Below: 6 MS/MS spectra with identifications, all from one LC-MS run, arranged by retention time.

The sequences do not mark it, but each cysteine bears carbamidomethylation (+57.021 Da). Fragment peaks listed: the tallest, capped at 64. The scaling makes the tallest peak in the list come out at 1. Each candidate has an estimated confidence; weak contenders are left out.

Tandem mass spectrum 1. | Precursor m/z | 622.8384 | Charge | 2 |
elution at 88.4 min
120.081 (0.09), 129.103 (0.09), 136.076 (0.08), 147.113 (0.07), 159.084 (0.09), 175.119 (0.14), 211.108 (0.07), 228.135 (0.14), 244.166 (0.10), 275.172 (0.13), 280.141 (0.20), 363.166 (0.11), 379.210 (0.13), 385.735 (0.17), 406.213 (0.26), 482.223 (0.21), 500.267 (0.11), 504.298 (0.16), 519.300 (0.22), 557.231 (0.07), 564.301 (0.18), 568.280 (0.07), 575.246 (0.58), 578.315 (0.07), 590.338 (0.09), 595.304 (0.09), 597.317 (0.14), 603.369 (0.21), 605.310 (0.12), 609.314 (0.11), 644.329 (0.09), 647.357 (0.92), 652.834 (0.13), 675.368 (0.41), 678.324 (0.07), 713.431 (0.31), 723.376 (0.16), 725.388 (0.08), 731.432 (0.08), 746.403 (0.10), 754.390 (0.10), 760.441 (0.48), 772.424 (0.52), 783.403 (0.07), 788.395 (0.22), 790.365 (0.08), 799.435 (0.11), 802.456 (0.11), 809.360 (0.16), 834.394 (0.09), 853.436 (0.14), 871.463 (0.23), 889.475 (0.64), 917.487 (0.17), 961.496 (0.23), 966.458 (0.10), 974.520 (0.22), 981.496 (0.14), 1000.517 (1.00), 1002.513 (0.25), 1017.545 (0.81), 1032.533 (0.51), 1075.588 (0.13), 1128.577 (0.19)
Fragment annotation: 147.11 y1+ +K; 275.17 y3+ +GA; 406.21 y4+ +M; 519.30 y5+ +L; 590.34 y6+ +A; 647.36 y7+ +G; 760.44 y8+ +L; 1017.55 y10+ +QE; 228.14 b2+ +VQ; 129.10 y1-H2O+; 1000.52 y10-NH3+; 500.27 y10-H2O++; 1128.58 y11-NH3+; 564.30 y11-H2O++; 211.11 b2-NH3+
Candidate: VQQELGALMGAK
Assignment confidence: very high
Mods: none
Calculated mass: 1243.6595 Da
Cleavages seen: 8 of 11
Source protein: DnaK family protein (BN1205_067845, V4ZFG5)
Order not fixed by the main ion series: V1-Q2, Q3-E4, G10-A11

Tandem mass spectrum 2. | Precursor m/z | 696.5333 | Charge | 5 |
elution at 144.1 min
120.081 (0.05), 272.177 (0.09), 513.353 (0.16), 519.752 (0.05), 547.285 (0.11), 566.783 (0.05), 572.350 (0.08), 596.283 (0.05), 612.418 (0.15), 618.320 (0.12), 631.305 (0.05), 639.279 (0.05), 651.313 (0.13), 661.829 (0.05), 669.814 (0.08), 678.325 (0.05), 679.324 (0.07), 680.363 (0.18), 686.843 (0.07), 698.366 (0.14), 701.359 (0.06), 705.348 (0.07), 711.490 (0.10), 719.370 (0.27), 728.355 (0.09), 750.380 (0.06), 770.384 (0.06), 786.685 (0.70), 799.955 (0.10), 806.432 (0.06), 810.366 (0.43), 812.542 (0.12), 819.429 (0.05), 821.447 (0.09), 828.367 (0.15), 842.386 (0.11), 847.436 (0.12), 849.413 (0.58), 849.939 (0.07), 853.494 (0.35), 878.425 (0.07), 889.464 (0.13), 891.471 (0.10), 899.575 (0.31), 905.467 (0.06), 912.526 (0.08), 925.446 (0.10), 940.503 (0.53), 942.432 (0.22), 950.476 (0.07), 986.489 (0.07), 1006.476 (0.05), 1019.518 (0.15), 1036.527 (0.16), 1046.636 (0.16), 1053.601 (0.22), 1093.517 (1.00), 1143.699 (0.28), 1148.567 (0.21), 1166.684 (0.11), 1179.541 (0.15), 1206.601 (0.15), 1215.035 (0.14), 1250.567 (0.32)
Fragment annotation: 547.29 y5+; 618.32 y6+ +A; 719.37 y7+ +T; 728.36 b6+; 566.78 b9++ +KEF; 631.31 b10++ +E; 1179.54 b20++; 786.69 b20+++; 1215.04 b21++ +A; 810.37 b21+++; 1250.57 b22++ +A; 701.36 y7-H2O+; 120.08 immonium F
Candidate: LREEAEKEFEVSAEAEHEEDAAFLTATNNAK
Assignment confidence: high
Mods: none
Calculated mass: 3477.6172 Da
Cleavages seen: 9 of 30
Source protein: Vacuolar (H )-ATPase G subunit domain-containing protein (BN1205_068980, B9Q8E6)
Order not fixed by the main ion series: L1-E6, K7-F9, V11-D20, F23-L24, T27-K31

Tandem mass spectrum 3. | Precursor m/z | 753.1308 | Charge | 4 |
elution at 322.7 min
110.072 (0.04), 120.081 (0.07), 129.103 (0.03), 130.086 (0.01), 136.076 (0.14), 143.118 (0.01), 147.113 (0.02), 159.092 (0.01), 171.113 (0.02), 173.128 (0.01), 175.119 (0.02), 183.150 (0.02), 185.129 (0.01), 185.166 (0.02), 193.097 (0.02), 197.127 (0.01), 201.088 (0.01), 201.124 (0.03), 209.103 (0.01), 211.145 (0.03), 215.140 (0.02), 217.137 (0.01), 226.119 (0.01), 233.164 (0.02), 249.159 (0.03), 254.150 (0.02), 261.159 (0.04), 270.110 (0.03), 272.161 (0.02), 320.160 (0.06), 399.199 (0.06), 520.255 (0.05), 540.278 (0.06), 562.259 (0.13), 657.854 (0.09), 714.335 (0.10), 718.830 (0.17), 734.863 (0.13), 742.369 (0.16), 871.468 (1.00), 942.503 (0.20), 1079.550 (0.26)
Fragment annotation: 147.11 y1+ +K; 399.20 y3+ +HD; 562.26 y4+ +Y; 871.47 y7+ +PLV; 942.50 y8+ +A; 1079.55 y9+ +H; 540.28 y9++; 320.16 b3+ +VGY; 130.09 y1-NH3+; 129.10 a2+; 143.12 IG-CO internal; 171.11 IG internal; 183.15 PL-CO internal; 209.10 HA internal; 211.15 PL internal; 233.16 FI-CO internal; 261.16 FI internal; 270.11 GPD internal; 110.07 immonium H; 120.08 immonium F; 136.08 immonium Y
Candidate: VGYIGPDFFTHSVSYFIHAPLVYHDK
Assignment confidence: high
Mods: none
Calculated mass: 3008.4861 Da
Cleavages seen: 7 of 25
Source protein: Probable UDP-N-acetylglucosamine--peptide N-acetylglucosaminyltransferase SPINDLY (BN1205_020750, B6KDM8)
Order not fixed by the main ion series: V1-Y3, I4-I17, P20-V22, H24-D25

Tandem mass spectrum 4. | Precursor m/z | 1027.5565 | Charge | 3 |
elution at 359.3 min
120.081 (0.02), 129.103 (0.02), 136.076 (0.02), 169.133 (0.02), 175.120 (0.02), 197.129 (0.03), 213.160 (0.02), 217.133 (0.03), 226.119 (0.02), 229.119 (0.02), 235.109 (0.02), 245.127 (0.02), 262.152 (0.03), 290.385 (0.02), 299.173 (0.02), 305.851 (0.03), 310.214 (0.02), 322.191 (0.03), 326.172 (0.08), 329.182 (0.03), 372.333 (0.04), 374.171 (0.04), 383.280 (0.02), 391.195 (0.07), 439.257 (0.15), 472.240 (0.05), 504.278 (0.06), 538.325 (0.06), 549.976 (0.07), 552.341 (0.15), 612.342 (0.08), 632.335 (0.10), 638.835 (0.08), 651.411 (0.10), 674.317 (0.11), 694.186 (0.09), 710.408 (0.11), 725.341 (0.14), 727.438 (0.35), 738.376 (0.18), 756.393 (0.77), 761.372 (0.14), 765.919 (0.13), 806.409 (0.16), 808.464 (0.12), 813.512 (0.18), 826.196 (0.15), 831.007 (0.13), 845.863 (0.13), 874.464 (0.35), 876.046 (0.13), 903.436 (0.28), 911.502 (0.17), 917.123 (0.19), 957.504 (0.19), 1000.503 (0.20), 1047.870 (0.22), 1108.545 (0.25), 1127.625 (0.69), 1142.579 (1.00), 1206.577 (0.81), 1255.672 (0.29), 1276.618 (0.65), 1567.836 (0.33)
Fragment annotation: 175.12 y1+ +R; 262.15 y2+ +S; 391.20 y3+ +E; 504.28 y4+ +I; 632.34 y5+ +Q; 761.37 y6+ +E; 874.46 y7+ +L; 1206.58 y10+ +NAM(ox); 213.16 b2+ +VL; 310.21 b3+ +P; 538.33 b5+ +VE; 651.41 b6+ +L; 245.13 y2-NH3+; 374.17 y3-NH3+; 957.50 y8-CH4SO+; 1142.58 y10-CH4SO+; 1255.67 y11-CH4SO+
Candidate: VLPVELIGTEALQSPTLLNAM(ox)LEQIESR
Assignment confidence: high
Mods: oxidation on M21
Calculated mass: 3079.6475 Da
Cleavages seen: 12 of 27
Source protein: Putative transmembrane protein (BN1205_044900, B9PU35)
Order not fixed by the main ion series: V1-L2, V4-E5, I7-L18, N19-M21

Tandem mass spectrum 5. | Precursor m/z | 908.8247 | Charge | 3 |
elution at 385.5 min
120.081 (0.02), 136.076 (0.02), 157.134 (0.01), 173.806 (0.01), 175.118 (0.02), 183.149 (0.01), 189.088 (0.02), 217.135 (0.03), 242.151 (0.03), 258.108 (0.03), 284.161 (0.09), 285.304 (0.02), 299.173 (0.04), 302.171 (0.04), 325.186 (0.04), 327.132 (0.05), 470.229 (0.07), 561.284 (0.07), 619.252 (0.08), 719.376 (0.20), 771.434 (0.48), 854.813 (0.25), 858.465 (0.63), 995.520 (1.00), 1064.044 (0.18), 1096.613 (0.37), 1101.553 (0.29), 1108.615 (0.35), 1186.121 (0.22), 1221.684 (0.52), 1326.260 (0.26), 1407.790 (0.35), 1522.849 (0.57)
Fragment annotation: 175.12 y1+ +R; 771.43 y7+; 858.47 y8+ +S; 995.52 y9+ +H; 1108.62 y10+ +L; 1221.68 y11+ +L; 1407.79 y13+ +SV; 1522.85 y14+ +D; 189.09 b2+ +TS; 302.17 b3+ +L; 284.16 b3-H2O+; 470.23 b5-NH3+; 242.15 LQ internal; 299.17 LAN internal; 120.08 immonium F
Candidate: TSLANLQVDFLDSVLLHSPLGSLER
Assignment confidence: high
Mods: none
Calculated mass: 2723.4494 Da
Cleavages seen: 10 of 24
Source protein: Aldo/keto reductase family oxidoreductase,putative (BN1205_088605, A0A0F7UV07)
Order not fixed by the main ion series: T1-S2, A4-L11, S13-V14, P19-E24

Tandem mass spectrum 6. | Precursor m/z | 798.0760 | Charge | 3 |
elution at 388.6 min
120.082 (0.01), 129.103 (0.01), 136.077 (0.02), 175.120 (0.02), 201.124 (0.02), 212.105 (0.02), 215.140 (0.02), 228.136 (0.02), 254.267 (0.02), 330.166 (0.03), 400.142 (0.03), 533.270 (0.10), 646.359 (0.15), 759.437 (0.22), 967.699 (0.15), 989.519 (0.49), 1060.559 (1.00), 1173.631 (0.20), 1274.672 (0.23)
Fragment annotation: 175.12 y1+ +R; 533.27 y4+ +QTE; 646.36 y5+ +L; 759.44 y6+ +L; 989.52 y8+ +TE; 1060.56 y9+ +A; 1173.63 y10+ +L; 1274.67 y11+ +T; 400.14 b5-H2O+; 201.12 SL internal; 215.14 TL internal; 228.14 VQ internal
Candidate: GSASDLCSLVQTLATELLQTER
Assignment confidence: high
Mods: only the fixed ones
Calculated mass: 2391.1952 Da
Cleavages seen: 8 of 21
Source protein: Glyceraldehyde-3-phosphate dehydrogenase (BN1205_016300, V5BMS8)
Order not fixed by the main ion series: G1-Q11, T15-E16, Q19-E21

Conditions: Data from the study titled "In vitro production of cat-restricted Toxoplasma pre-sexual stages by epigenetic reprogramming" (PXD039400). The study covers Homo sapiens and Toxoplasma gondii RH. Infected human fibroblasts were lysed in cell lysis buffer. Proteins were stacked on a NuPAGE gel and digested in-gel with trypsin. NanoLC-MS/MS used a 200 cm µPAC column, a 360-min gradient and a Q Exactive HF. The sample: strain: RH AP2XII-1 mAID / AP2XI-2 mAID; material: infected human foreskin fibroblast cells; genotype: AP2XII-1 and AP2XI-2 conditional double knockdown (auxin-inducible degron); treatment: indole-3-acetic acid (AP2 depletion); time: 48 h; medium: DMEM with 10% fetal bovine serum. Proteins were subjected to digestion with trypsin. Analysis was carried out on Q Exactive HF.